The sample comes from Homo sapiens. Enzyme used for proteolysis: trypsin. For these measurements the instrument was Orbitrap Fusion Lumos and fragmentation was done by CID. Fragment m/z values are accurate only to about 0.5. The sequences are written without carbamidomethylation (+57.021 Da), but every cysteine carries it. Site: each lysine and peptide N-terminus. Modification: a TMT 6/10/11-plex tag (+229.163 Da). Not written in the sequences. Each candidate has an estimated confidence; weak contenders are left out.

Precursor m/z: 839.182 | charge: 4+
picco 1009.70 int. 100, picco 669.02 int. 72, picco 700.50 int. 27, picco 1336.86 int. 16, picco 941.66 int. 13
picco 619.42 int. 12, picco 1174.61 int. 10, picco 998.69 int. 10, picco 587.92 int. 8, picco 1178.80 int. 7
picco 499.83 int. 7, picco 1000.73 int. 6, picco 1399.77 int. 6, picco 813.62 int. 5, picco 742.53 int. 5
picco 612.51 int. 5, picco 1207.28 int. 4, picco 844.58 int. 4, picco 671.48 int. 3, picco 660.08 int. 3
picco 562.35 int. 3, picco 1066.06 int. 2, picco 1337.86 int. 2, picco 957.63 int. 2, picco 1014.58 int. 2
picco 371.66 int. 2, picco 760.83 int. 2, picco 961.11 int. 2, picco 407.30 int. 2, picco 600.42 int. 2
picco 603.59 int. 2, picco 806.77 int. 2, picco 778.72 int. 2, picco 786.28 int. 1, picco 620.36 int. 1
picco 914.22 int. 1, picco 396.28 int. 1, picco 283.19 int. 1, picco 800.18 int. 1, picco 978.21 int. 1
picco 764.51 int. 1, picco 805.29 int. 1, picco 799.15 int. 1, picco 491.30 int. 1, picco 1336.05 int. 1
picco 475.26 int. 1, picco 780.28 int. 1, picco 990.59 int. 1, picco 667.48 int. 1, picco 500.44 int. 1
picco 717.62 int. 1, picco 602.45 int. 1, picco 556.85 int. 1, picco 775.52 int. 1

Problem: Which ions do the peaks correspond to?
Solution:
| m/z | ion |
|---|---|
| 499.83 | b9++ |
| 562.35 | y5 |
| 587.92 | y13++ |
| 612.51 | b11++ |
| 669.02 | b12++ |
| 671.48 | b5 |
| 700.50 | y15++ or y7-H2O |
| 742.53 | b6 |
| 813.62 | b7 |
| 941.66 | b8 |
| 998.69 | b9 |
| 1000.73 | y21-H2O++ |
| 1009.70 | y21++ |
| 1066.06 | y22++ |
| 1174.61 | y13 |
| 1178.80 | y24++ |
| 1207.28 | y25++ |
| 1336.86 | b12 |
| 1337.86 | b12 iso1 |
| 1399.77 | y15 |

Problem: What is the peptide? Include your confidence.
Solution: DLAAAAAQGPQLPPPQAQPQPSGTGGGVSGQDR
Confidence: almost certain

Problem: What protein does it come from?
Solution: Interferon regulatory factor 2-binding protein 1 (IRF2BP1, Q8IU81), residues 79 to 111.

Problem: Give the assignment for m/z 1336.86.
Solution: For m/z 1336.86, the assignment is b12: the first 12 residues (DLAAAAAQGPQL), charge 1+.

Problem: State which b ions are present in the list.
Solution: b5, b6, b7, b8, b9, b11 and b12.